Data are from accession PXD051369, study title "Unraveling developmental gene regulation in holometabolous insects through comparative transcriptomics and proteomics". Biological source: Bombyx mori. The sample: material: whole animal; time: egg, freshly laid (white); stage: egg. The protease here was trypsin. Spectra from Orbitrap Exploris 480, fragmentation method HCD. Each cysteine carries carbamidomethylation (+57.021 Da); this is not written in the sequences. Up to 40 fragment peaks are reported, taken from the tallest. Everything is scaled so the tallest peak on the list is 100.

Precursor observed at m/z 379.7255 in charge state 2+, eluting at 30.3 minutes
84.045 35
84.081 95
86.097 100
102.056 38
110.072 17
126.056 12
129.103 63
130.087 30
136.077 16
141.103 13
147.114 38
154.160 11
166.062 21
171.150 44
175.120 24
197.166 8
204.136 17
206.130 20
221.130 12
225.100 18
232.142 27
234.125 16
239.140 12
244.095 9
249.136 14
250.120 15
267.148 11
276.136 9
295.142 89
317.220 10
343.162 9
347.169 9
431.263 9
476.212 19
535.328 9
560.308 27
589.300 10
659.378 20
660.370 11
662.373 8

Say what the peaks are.
84.045 imm E-H2O; 84.081 imm K-NH3; 86.097 imm L/I; 102.056 imm E; 129.103 y1-H2O; 130.087 y1-NH3; 147.114 y1; 171.150 a2; 204.136 y2; 317.220 y3; 343.162 internal-VEN; 431.263 y4; 560.308 y5; 659.378 y6

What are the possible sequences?
VVENLGK (prob. 0.99)

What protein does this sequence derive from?
Uncharacterized protein (101742472, A0A8R2ARY0), residues 242 to 248.